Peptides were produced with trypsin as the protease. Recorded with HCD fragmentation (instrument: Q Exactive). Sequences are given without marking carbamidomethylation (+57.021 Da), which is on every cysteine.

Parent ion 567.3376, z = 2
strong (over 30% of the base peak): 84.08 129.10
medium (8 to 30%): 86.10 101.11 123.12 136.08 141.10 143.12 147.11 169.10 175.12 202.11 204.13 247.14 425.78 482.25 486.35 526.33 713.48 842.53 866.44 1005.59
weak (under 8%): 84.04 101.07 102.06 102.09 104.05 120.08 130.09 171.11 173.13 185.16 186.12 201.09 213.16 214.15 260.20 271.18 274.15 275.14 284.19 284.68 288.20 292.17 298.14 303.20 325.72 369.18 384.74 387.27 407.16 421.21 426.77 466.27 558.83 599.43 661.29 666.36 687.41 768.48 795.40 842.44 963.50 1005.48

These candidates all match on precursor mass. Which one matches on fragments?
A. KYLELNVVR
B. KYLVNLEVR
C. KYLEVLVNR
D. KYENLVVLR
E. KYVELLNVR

D - KYENLVVLR. b and y ions matched to peaks: 3 for A, 3 for B, 3 for C, 9 for D and 3 for E.

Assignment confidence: 99%
Peak identities:
84.08: immonium K-NH3
1005.59: y8
86.10: immonium L/I
842.53: y7
136.08: immonium Y
175.12: y1
713.48: y6
486.35: y4
101.11: a1
387.27: y3
102.06: immonium E
599.43: y5
558.83: p-NH3++
292.17: b2
274.15: b2-H2O
84.04: immonium E-H2O
271.18: y2-NH3
275.14: b2-NH3
421.21: b3
407.16: int. YEN
288.20: y2